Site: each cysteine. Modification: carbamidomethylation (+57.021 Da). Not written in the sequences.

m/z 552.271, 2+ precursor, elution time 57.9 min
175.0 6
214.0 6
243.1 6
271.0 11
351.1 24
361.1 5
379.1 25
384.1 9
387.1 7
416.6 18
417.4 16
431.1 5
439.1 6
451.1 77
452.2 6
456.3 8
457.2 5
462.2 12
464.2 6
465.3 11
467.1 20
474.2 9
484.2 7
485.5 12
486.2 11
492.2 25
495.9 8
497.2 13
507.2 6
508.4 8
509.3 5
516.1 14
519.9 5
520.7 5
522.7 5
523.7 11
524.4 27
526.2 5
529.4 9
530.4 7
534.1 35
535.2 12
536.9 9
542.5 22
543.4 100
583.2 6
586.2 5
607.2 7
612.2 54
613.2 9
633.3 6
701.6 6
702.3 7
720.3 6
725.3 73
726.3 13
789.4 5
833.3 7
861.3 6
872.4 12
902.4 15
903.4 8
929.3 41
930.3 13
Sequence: SSGFIDLLHD (99%)
Calculated monoisotopic mass: 1102.5295 Da
Share of listed intensity explained: 51%
Bond coverage: 7 of 9
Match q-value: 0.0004
Neutral mass: 1102.527 Da
Residues the ladder does not order: H9-D10
Fragment annotation:
mz,ion
175.0,b2
214.0,b3-H2O
271.0,y2
351.1,a4
361.1,b4-H2O
379.1,b4
384.1,y3
464.2,a5
465.3,y8^2
474.2,b5-H2O
492.2,b5
497.2,y4
543.4,p-H2O^2
607.2,b6
612.2,y5
613.2,y5 13C
702.3,b7-H2O
720.3,b7
725.3,y6
726.3,y6 13C
833.3,b8
872.4,y7
929.3,y8
930.3,y8 13C

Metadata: Synthetic tryptic peptides representing human proteins were made in pools of about 1,000 peptides and measured by LC-MS/MS. Runs differ by peptide pool and by fragmentation method (HCD, CID, ETD, EThCD), to build a spectral library for deep-learning spectrum prediction. Experimental condition: run type: standard; material: synthetic tryptic peptide pool. Spectra were acquired by CID fragmentation; the instrument was Orbitrap Fusion ETD. Fragments were measured at unit resolution, so match them within 0.5 m/z. Origin: chemical peptide synthesis.